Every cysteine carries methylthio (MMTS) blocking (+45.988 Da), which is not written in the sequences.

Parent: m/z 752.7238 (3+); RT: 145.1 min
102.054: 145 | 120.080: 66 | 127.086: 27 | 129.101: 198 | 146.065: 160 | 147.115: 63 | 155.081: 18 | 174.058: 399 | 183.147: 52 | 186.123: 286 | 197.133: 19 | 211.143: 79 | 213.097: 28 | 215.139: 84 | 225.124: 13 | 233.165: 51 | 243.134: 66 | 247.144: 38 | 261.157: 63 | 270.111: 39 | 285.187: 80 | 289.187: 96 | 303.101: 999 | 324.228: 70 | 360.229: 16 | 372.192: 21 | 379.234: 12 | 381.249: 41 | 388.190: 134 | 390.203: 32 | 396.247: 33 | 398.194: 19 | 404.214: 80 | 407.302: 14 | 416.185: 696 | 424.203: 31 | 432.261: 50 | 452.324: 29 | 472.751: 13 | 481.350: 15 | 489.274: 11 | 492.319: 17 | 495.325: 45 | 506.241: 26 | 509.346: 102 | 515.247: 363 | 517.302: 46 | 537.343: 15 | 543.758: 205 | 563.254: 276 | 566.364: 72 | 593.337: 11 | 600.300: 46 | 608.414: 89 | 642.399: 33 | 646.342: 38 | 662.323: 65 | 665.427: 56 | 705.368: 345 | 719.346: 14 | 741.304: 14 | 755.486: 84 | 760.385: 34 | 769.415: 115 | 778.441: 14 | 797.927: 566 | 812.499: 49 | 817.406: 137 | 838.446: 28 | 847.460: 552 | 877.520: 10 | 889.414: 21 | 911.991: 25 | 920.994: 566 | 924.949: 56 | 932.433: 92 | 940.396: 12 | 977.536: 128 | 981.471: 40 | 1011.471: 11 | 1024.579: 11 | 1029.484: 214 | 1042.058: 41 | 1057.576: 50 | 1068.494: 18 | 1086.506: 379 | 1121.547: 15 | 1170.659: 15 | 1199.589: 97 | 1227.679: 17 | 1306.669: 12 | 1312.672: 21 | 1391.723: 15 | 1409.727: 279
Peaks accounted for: 147.115 = y(1) +K, 289.187 = y(3) +AA, 404.214 = y(4) +D, 517.302 = y(5) +I, 646.342 = y(6) +E, 760.385 = y(7) +N, 817.406 = y(8) +G, 932.433 = y(9) +D, 1029.484 = y(10) +P, 515.247 = y(10)++, 1086.506 = y(11) +G, 543.758 = y(11)++, 1199.589 = y(12) +L, 600.300 = y(12)++, 1312.672 = y(13) +L, 1409.727 = y(14) +P, 705.368 = y(14)++, 769.415 = y(15)++ +K, 797.927 = y(16)++ +G, 847.460 = y(17)++ +V, 920.994 = y(18)++ +F, 977.536 = y(19)++ +L, 1042.058 = y(20)++ +E, 174.058 = b(1) +(ac)-M, 303.101 = b(2) +E, 416.185 = b(3) +L, 563.254 = b(4) +F, 662.323 = b(5) +V, 719.346 = b(6) +G, 472.751 = b(8)++ +KP, 1057.576 = b(9) +L, 1170.659 = b(10) +L, 1227.679 = b(11) +G, 129.101 = y(1)-H2O, 1011.471 = y(10)-H2O, 506.241 = y(10)-H2O++, 1068.494 = y(11)-H2O, 1391.723 = y(14)-H2O, 911.991 = y(18)-H2O++, 146.065 = a(1), 388.190 = a(3), 127.086 = int GP-CO, 155.081 = int GP, 186.123 = int GK, 211.143 = int PL, 215.139 = int EL-CO, 225.124 = int EL-H2O, 243.134 = int EL, 247.144 = int FV, 270.111 = int GPD, 324.228 = int PLL, 360.229 = int LFV, 372.192 = int ELF-H2O, 381.249 = int PLLG, 390.203 = int ELF, 432.261 = int FVGK, 452.324 = int KPLL, 489.274 = int ELFV, 102.054 = immonium E, 120.080 = immonium F
What it could be:
  (ac)-MELFVGKPLLGPDGNEIDAAK: confident, 99%
Molecular formula: C101H162N24O32S
Theoretical neutral mass: 2255.1508 Da
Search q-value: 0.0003
Protein's organism: Heligmosomoides polygyrus
Precursor neutral mass: 2255.150 Da

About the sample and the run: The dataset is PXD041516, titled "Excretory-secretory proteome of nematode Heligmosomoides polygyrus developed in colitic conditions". In terms of species, the sample is from Heligmosomoides polygyrus bakeri. Sample details: material: excretory-secretory products; time: L4 stage (6 days post infection). Digest: trypsin. Recorded on LTQ Orbitrap Elite.